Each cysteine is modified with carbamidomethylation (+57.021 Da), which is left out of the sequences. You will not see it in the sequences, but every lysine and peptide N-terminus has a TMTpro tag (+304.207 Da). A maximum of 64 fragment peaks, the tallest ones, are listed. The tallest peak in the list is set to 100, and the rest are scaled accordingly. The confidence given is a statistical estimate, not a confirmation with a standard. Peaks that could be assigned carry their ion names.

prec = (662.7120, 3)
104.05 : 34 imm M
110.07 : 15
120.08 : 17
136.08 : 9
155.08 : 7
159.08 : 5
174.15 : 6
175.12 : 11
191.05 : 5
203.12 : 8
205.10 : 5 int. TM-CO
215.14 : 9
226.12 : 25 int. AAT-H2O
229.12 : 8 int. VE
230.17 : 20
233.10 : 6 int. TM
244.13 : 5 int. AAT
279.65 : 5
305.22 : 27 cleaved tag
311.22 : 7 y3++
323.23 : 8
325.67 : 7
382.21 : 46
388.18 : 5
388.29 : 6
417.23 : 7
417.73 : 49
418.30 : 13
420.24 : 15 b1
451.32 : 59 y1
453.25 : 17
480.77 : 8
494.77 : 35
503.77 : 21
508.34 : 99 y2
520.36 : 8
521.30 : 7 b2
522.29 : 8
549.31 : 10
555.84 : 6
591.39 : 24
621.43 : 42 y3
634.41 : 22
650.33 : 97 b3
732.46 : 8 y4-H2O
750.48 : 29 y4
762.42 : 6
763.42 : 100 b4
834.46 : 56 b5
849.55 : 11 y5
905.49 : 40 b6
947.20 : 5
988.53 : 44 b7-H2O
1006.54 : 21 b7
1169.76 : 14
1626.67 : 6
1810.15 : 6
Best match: DTELAATMVELGK - very strong, 99%
Elemental formula: C74[13C]14H150N16[15N]4O28S | Monoisotopic mass: 1985.1000 Da | Error: +7.1 ppm | Cleavages seen: 12 of 12 | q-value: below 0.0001 | From protein: PDZ domain-containing protein GIPC1 (Gipc1, Q9Z0G0) | Protein positions: 280-292 | Species: Mus musculus

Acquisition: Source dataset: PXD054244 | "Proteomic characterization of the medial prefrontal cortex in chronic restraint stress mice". The origin of the sample is Mus musculus. Recorded for this sample: material: medial prefrontal cortex. The protease used was trypsin. Instrument of acquisition: Orbitrap Fusion Lumos.